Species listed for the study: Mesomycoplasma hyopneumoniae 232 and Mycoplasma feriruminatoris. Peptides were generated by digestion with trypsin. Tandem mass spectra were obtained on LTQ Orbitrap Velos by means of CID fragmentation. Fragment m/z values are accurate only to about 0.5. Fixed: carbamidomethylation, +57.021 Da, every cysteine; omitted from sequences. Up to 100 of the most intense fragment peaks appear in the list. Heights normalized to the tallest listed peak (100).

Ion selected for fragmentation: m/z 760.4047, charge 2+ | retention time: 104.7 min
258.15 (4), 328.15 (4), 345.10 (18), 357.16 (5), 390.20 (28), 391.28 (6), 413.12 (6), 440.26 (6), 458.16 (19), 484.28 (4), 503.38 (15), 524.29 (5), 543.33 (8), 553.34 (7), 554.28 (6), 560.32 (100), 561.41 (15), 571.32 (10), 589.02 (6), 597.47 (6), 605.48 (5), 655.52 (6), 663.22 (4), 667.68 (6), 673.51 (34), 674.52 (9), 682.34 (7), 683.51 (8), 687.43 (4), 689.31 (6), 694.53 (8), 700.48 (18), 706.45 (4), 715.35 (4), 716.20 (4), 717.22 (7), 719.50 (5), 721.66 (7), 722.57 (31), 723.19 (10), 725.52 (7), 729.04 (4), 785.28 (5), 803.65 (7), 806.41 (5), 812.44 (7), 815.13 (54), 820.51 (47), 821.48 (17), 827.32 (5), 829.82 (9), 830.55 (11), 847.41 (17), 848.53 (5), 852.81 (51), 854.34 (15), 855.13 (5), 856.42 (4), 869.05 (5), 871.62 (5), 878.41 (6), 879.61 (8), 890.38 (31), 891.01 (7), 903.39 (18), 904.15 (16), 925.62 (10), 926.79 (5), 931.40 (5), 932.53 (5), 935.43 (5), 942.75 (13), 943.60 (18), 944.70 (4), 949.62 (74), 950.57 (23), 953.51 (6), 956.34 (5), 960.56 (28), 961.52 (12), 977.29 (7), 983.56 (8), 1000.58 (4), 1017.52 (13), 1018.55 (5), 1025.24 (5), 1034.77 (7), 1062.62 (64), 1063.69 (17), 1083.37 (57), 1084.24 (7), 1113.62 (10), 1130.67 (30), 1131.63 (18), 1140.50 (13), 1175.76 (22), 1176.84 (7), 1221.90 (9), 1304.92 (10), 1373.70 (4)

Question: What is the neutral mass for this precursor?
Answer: M = (m/z − 1.00728) × 2 = 1518.795 Da.

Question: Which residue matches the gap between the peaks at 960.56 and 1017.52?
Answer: It works out to 56.96, which fits glycine (G) (residue mass 57.02).

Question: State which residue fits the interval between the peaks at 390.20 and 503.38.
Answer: Here the gap is 113.18, a match for leucine or isoleucine (L/I) with its residue mass of 113.08.

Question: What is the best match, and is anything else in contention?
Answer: TNEILEFLGINEK 99%

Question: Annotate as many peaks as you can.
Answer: 258.15: y2-H2O; 328.15: b3-NH3; 345.10: b3; 390.20: y3; 391.28: y3 13C; 440.26: b4-H2O; 458.16: b4; 503.38: y4; 543.33: a5 or y5-NH3; 553.34: b5-H2O; 560.32: y5; 561.41: y5 13C; 571.32: b5; 655.52: y6-H2O; 673.51: y6; 674.52: y6 13C; 682.34: b6-H2O; 700.48: b6; 820.51: y7; 821.48: y7 13C; 847.41: b7; 848.53: b7 13C; 943.60: b8-NH3; 944.70: b8-NH3 13C; 949.62: y8; 950.57: y8 13C; 960.56: b8; 961.52: b8 13C; 1000.58: b9-NH3; 1017.52: b9; 1018.55: b9 13C; 1062.62: y9; 1063.69: y9 13C; 1113.62: b10-NH3; 1130.67: b10; 1131.63: b10 13C; 1175.76: y10; 1176.84: y10 13C; 1373.70: b12

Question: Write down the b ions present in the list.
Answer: b3, b4, b5, b6, b7, b8, b9, b10 and b12.

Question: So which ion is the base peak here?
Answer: Identity of m/z 560.32: y5 - the last 5 residues (GINEK), charge 1+.